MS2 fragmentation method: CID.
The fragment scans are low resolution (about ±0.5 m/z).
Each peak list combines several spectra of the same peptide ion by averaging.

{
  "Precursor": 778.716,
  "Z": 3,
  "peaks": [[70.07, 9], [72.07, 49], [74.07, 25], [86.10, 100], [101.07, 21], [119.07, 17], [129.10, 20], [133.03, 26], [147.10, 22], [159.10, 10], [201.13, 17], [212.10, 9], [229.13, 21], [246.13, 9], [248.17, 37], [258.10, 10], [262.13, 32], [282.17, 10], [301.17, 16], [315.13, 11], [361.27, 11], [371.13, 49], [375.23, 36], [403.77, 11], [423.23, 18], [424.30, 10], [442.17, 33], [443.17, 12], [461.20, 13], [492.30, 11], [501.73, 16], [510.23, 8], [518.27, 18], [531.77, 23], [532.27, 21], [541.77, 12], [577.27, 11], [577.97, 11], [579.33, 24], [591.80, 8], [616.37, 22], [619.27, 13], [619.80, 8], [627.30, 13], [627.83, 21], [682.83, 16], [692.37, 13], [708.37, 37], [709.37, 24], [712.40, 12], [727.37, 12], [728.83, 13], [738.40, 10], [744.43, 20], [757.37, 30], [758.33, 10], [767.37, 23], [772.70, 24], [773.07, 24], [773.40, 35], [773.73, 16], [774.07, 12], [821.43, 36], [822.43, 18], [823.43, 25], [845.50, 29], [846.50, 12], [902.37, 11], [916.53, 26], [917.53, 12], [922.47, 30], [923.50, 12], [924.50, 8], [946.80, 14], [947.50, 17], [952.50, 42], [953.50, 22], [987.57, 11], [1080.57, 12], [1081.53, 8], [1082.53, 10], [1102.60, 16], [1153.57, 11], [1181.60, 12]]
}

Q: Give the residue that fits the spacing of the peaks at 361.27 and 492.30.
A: The gap equals 131.03 and corresponds to methionine (M), which has a residue mass of 131.04.

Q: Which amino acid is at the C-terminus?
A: The residue is lysine (K).

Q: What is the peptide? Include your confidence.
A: C[Pyro-carbamidomethyl]NLAGKPVVC[Carbamidomethyl]ATQMLESMITK
How sure: 99%

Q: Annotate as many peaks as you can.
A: imm. L/I = 86.10, imm. V = 72.07, b3 = 371.13, y8 = 952.50, y2 = 248.17, y6 = 708.37, y7 = 821.43, b4 = 442.17, b14²⁺ = 757.37, b9 = 922.47, b8 = 823.43, y1²⁺ = 74.07, y5 = 579.33, y1 = 147.10, y8 iso1 = 953.50, b12²⁺ = 627.83, y1-H2O = 129.10, y7 iso1 = 822.43, b13-H2O²⁺ = 682.83, b6 = 627.30, y10 = 1181.60, b10²⁺ = 541.77, y9 = 1080.57, b4 iso1 = 443.17, b9 iso1 = 923.50, b18²⁺ = 987.57, y3 = 361.27, b11²⁺ = 577.27, b11 = 1153.57, y4 = 492.30, b10 = 1082.53, b2 = 258.10, imm. P = 70.07, y9 iso1 = 1081.53

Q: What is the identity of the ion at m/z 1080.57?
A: Identity of m/z 1080.57: y9 - the last 9 residues (QMLESMITK), charge 1+.